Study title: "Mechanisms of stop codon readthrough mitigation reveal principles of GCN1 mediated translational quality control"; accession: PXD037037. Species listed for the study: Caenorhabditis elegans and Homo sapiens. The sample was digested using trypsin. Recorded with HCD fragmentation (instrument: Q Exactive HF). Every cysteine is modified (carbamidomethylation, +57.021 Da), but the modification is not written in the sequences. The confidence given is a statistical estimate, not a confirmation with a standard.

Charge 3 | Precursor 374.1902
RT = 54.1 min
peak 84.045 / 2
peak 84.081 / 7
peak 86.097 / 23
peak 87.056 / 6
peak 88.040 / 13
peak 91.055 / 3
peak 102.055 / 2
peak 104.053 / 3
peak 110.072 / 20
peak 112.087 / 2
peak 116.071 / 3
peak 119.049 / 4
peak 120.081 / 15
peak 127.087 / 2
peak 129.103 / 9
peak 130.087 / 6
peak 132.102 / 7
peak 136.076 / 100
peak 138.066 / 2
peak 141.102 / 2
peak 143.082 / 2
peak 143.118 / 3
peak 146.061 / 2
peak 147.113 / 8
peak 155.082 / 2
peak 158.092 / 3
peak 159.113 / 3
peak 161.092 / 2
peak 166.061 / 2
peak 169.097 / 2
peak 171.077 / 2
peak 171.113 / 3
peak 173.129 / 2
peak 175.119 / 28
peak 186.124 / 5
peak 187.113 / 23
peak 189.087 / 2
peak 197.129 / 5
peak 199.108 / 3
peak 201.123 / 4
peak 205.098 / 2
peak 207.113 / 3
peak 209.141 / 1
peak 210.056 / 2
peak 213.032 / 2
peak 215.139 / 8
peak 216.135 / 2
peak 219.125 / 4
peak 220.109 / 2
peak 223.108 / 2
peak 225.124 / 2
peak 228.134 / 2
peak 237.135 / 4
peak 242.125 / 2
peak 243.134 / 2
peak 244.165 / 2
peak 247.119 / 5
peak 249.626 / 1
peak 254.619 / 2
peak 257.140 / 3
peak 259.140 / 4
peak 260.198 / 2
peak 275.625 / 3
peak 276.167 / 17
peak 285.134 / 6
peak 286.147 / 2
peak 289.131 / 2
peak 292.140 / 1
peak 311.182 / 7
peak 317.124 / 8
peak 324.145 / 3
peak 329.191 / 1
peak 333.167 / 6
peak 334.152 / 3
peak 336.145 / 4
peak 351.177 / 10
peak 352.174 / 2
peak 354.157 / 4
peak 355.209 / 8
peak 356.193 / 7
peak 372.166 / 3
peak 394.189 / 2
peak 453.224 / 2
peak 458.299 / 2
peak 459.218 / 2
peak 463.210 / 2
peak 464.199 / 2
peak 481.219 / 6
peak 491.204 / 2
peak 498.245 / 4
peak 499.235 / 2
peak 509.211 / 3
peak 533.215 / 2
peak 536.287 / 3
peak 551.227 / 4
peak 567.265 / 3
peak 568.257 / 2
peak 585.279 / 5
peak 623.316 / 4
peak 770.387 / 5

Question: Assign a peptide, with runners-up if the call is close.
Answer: NVHFSYPTR - secure

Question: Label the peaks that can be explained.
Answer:
175.119: y1 +R
276.167: y2 +T
187.113: y3(2+) +P
536.287: y4 +Y
623.316: y5 +S
770.387: y6 +F
351.177: b3 +NVH
498.245: b4 +F
249.626: b4(2+)
585.279: b5 +S
158.092: y1-NH3
259.140: y2-NH3
355.209: y3-H2O
356.193: y3-NH3
333.167: b3-H2O
334.152: b3-NH3
481.219: b4-NH3
567.265: b5-H2O
568.257: b5-NH3
87.056: a1
186.124: a2
171.113: int. PT-CO
199.108: int. PT
209.141: int. VH-CO
237.135: int. VH
257.140: int. HF-CO
285.134: int. HF
354.157: int. HFS-H2O
372.166: int. HFS
110.072: Imm-H
112.087: Imm-R-NH3
120.081: Imm-F
136.076: Imm-Y

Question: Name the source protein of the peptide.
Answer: ABC-type antigen peptide transporter (haf-4, Q9TZD9, Caenorhabditis elegans), residues 502 to 510.

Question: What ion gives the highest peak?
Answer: The peak at m/z 136.076 is the ion Imm-Y, which here means the immonium ion of tyrosine.